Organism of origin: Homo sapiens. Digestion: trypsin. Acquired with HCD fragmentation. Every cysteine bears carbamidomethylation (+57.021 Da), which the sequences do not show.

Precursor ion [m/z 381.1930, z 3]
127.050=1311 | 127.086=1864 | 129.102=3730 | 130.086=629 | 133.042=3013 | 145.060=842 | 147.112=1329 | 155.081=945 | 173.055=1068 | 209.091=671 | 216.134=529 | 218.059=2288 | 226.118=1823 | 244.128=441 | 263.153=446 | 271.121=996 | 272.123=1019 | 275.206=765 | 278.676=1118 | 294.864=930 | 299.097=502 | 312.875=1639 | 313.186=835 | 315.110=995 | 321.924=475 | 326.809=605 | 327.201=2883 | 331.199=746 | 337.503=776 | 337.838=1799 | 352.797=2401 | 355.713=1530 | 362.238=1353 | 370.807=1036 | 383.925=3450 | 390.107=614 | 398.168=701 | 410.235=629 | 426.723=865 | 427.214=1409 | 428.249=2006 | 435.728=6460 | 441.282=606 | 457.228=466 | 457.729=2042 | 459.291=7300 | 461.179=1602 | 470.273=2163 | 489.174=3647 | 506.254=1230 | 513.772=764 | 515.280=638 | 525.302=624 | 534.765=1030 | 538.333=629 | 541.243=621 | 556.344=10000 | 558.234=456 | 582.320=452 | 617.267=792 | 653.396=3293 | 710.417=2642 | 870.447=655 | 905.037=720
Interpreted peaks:
127.086  internal GP-CO
129.102  y1-H2O
130.086  y1-NH3
133.042  immonium C(cam)
145.060  a2
147.112  y1
155.081  internal GP
173.055  b2
216.134  internal SK
218.059  internal CG
244.128  a3
272.123  b3
275.206  y2
278.676  y5++
313.186  internal PSK
315.110  internal CGP
327.201  y6++
355.713  y7++
362.238  y3
410.235  internal PPSK
426.723  y8-H2O++
427.214  y8-NH3++
435.728  y8++
441.282  y4-H2O
459.291  y4
461.179  a5
489.174  b5
513.772  y10++
538.333  y5-H2O
556.344  y5
653.396  y6
710.417  y7
870.447  y8
Peptide: DGVCGPPPSKK
Confidence: near certain, 99%
PTMs: only the fixed ones
Chemical formula: C48H80N14O16S
Error: -2.3 ppm
Matched intensity: 66%
Protein match: RNA cytosine C(5)-methyltransferase NSUN2 (NSUN2, Q08J23)
Location: 499-509
Organism: Homo sapiens
Stretches of unproven order: none